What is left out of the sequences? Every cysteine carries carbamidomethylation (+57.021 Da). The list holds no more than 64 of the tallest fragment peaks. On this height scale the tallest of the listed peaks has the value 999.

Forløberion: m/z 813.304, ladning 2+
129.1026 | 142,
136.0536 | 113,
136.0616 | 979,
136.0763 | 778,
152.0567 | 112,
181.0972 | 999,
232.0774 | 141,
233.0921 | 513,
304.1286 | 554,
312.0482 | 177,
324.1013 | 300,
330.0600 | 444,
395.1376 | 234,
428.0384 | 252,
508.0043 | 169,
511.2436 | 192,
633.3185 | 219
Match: YCAYCCDSDGNLK (confidence 90%)
Chemical formula: C65H96N18O25S3 | Explained intensity: 26% | Backbone bonds with an ion: 3 of 12 | Source protein: Zn-finger protein (FME62_02620, A0A332YZM8) | Order not shown by the fragments: Y1-C2, Y4-D7, S8-K13
Peak annotations:
633.3185 → y6
324.1013 → b2 +YC
395.1376 → b3 +A
129.1026 → y1-H2O
136.0763 → immonium Y

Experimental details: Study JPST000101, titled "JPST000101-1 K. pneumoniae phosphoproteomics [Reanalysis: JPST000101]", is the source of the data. The sample originates from Klebsiella pneumoniae. Sample details: extract: phosphopeptide enrichment. The digest was prepared with trypsin. The measurements were made on TripleTOF 5600.